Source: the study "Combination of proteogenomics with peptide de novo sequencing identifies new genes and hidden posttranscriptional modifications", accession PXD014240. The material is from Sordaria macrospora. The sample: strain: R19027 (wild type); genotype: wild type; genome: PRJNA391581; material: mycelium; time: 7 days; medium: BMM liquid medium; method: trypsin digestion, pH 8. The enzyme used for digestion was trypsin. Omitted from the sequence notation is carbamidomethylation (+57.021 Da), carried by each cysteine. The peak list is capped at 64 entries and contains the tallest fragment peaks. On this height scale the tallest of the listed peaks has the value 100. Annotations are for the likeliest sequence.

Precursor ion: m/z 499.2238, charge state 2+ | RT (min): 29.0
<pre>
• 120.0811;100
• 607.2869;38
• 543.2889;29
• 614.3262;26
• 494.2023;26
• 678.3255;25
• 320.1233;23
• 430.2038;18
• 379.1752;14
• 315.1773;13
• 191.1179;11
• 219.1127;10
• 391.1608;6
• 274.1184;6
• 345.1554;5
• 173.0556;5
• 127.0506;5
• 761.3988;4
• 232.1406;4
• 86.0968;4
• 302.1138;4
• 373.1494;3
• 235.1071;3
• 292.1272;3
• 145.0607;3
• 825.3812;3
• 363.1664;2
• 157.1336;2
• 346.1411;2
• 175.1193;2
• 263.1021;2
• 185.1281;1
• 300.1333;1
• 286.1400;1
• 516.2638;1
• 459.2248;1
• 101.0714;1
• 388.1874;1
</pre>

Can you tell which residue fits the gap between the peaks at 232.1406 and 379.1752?
Measured gap 147.0346 versus residue mass 147.0354: a match to methionine (M) with oxidation.

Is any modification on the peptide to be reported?
Yes, list oxidation on M7.

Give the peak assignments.
86.10,imm. L/I
120.08,imm. F
145.06,a(2)
157.13,internal AL-CO
173.06,b(2)
175.12,y(1)
185.13,internal AL
191.12,internal FA-CO
219.11,internal FA
232.14,y(2)
235.11,internal DF-CO
263.10,internal DF
292.13,a(3)
302.11,b(3)-H2O
315.18,y(3)-CH4SO
320.12,b(3)
363.17,a(4)
373.15,b(4)-H2O
379.18,y(3)
391.16,b(4)
430.20,y(4)-CH4SO
494.20,y(4)
543.29,y(5)-CH4SO
607.29,y(5)
614.33,y(6)-CH4SO
678.33,y(6)
761.40,y(7)-CH4SO

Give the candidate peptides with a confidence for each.
* GDFALDM[+15.9949]GR (0.99)

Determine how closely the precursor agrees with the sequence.
The calculated m/z equals 499.2240; accordingly, the error equals -0.4 ppm.

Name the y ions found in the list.
y1, y2, y3, y4, y5 and y6.

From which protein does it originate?
Nucleoside diphosphate kinase (SMACR_04392, A0A8S8ZKY4), residues 232 to 240.